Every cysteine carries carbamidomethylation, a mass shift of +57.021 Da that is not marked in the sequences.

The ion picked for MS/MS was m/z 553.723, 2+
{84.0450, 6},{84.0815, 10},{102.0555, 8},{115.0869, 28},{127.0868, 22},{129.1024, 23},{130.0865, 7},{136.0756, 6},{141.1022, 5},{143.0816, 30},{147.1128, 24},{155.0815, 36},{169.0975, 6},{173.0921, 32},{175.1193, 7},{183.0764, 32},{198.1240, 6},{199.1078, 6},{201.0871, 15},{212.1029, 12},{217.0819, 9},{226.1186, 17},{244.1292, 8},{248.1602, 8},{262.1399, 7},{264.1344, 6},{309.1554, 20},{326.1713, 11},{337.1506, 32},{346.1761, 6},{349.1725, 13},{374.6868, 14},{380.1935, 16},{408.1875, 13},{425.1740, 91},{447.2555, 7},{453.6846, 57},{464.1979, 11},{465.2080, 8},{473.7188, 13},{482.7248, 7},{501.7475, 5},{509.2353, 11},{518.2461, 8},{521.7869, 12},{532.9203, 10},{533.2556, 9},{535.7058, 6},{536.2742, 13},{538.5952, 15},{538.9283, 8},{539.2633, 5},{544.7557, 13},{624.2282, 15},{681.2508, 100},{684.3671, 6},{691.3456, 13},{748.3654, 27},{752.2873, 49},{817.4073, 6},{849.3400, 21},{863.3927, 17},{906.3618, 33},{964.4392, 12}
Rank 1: EAGPAGCDSDK
How sure: 90%
Other possibilities: none in contention
Modifications: only the fixed ones; Formula: C42H67N13O20S; Monoisotopic mass: 1105.4346 Da; Backbone bonds with an ion: 9 of 10; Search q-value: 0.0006; Observed mass: 1105.431 Da; Order not fixed by the main ion series: E1-A2
Peaks accounted for:
y(6)	681.2508
y(8)²⁺	425.1740
y(9)²⁺	453.6846
y(7)	752.2873
internal GP	155.0815
y(9)	906.3618
a(2)	173.0921
b(4)-H2O	337.1506
b(2)-H2O	183.0764
y(1)	147.1128
y(1)-H2O	129.1024
internal GP-CO	127.0868
y(8)	849.3400
internal AGP	226.1186
b(2)	201.0871
y(5)	624.2282
y(3)	349.1725
b(5)-H2O	408.1875
y(4)	464.1979
imm. K-NH3	84.0815
y(2)-H2O	244.1292
b(6)-H2O	465.2080
a(1)	102.0555
y(1)-NH3	130.0865
y(2)	262.1399
internal PA	169.0975
imm. E-H2O	84.0450
internal PA-CO	141.1022

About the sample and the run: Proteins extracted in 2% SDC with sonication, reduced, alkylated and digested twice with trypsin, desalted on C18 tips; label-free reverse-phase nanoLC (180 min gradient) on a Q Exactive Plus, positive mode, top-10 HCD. Sample conditions: organism: Synechococcus; treatment: cyanophage infection. The digest was prepared with trypsin. For these spectra the fragmentation method was HCD.